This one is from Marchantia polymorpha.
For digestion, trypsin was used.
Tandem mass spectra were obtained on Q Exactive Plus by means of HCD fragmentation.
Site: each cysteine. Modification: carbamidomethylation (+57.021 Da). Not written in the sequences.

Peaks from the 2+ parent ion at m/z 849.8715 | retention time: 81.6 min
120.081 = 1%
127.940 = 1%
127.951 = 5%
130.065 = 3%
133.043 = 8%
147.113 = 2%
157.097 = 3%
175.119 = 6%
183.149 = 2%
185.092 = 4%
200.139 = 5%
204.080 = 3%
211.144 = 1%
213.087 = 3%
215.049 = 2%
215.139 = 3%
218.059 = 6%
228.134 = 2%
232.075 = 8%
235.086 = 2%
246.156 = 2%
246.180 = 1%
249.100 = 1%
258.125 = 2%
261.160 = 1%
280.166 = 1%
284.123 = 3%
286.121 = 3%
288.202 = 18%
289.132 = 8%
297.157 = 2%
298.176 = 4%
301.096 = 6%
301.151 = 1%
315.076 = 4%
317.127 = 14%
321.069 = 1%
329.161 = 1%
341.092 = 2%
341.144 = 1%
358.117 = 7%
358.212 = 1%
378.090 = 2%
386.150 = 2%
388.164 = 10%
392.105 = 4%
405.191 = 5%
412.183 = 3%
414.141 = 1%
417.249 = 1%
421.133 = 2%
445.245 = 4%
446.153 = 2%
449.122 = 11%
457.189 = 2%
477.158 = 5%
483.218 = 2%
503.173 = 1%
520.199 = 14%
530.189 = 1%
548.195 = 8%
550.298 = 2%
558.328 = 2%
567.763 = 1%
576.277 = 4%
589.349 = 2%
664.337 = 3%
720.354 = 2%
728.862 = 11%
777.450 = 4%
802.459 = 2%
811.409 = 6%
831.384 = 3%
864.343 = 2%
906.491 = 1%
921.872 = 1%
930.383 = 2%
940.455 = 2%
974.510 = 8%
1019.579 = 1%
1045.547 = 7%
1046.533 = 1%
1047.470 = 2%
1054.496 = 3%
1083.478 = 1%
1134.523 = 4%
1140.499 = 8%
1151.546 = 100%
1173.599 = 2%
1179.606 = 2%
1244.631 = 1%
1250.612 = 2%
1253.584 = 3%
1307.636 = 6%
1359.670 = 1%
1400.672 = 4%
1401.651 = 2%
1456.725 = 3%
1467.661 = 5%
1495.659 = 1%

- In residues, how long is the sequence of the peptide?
  14 residues.

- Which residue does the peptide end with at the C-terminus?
  Arginine, written R.

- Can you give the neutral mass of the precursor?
  The value is 1697.728 Da, the product of (m/z − 1.00728) and 2.

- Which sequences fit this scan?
  1. ACCGVPNEFNFDLR 99%

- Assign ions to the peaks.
  F immonium = 120.081, C(cam) immonium = 133.043, GV internal = 157.097, y1 = 175.119, a2 = 204.080, CG internal = 218.059, b2 = 232.075, y2 = 288.202, CGV internal = 317.127, CC internal = 321.069, PNE internal = 341.144, CCG internal = 378.090, b3 = 392.105, a4 = 421.133, b4 = 449.122, CCGV internal = 477.158, a5 = 520.199, b5-18 = 530.189, b5 = 548.195, y4 = 550.298, y9-17(2+) = 567.763, y9(2+) = 576.277, y5 = 664.337, y6 = 811.409, y7 = 940.455, y8 = 1054.496, y9-17 = 1134.523, y9 = 1151.546, y10 = 1250.612, y11 = 1307.636, y12 = 1467.661
Further peaks fit a co-eluting peptide: ELPDAQAGDNVGMLLR [z=2] - y5 = 589.349, y7 = 802.459, y9 = 974.510, y10 = 1045.547, y11 = 1173.599, y13 = 1359.670, y14 = 1456.725